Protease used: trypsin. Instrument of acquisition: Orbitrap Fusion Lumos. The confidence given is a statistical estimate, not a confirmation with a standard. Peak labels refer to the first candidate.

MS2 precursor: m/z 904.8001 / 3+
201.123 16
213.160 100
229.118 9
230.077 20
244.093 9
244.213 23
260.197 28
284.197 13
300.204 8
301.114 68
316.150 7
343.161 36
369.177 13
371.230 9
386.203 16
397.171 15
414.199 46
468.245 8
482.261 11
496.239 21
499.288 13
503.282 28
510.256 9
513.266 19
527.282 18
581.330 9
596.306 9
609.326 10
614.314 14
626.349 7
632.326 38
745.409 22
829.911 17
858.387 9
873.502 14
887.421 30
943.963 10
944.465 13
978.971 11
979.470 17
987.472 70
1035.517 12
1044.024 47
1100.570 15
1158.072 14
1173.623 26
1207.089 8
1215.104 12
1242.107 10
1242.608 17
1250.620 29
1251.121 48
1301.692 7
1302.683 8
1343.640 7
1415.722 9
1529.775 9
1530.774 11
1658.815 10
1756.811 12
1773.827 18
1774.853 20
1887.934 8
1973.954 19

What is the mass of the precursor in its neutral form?
2711.378 Da, calculated as (m/z − 1.00728) × 3.

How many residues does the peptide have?
The peptide has 23 residues.

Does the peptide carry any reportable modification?
Negative.

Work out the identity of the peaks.
260.197 y2+
503.282 y4+
632.326 y5+
745.409 y6+
873.502 y7+
1173.623 y9+
1301.692 y10+
1415.722 y11+
1529.775 y12+
1658.815 y13+
829.911 y13++
1773.827 y14+
887.421 y14++
943.963 y15++
1973.954 y16+
987.472 y16++
1044.024 y17++
1100.570 y18++
1158.072 y19++
1215.104 y20++
1250.620 y21++
213.160 b2+
284.197 b3+
513.266 b5+
626.349 b6+
371.230 y3-H2O+
614.314 y5-H2O+
1756.811 y14-NH3+
978.971 y16-NH3++
1035.517 y17-NH3++
1242.107 y21-NH3++
496.239 b5-NH3+
609.326 b6-NH3+
201.123 int(IS)
229.118 int(DL)
230.077 int(ND)
244.093 int(EN)
301.114 int(AND)
316.150 int(SID)
343.161 int(NDL)
414.199 int(IAND)
944.465 y15++ isotope
979.470 y16-NH3++ isotope
1242.608 y21-NH3++ isotope
1251.121 y21++ isotope
1530.774 y12+ isotope

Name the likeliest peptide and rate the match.
- VIANDLISIDENNQWNKIENELK (firm, 99%)

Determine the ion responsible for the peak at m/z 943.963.
For m/z 943.963, the assignment is y15++: the last 15 residues (IDENNQWNKIENELK), charge 2+.